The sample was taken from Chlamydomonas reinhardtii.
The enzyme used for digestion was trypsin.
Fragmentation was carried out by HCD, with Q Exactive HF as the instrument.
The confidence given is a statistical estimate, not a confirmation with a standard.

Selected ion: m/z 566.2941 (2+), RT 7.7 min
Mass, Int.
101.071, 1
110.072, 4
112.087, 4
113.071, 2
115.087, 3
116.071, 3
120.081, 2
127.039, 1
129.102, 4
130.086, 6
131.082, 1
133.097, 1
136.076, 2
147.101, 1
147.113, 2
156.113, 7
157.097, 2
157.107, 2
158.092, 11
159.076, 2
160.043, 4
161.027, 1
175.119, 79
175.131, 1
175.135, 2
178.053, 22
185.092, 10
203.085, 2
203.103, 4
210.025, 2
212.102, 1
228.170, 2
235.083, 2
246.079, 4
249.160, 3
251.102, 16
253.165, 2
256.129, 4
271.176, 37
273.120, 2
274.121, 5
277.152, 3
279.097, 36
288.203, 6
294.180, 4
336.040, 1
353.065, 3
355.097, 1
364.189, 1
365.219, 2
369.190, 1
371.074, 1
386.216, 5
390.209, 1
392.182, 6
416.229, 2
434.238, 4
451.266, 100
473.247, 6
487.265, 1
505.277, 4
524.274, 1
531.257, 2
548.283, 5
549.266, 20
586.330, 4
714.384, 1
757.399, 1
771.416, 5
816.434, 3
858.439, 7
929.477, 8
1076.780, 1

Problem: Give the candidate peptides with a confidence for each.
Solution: TTASGQLSPNR
ID confidence: 99%

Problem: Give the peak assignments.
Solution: 175.12 y1; 386.22 y3; 473.25 y4; 586.33 y5; 714.38 y6; 771.42 y7; 858.44 y8; 929.48 y9; 203.10 b2; 157.11 y1-H2O; 158.09 y1-NH3; 369.19 y3-NH3; 185.09 b2-H2O; 256.13 b3-H2O; 273.12 int. SGQ; 101.07 Q immonium; 112.09 R-NH3 immonium

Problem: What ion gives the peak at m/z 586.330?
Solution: m/z 586.330 corresponds to y5, i.e. the last 5 residues (LSPNR), charge 1+.

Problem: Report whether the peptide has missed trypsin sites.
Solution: None present.

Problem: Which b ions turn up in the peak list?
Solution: b2.

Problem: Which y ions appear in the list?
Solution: y1, y3, y4, y5, y6, y7, y8 and y9.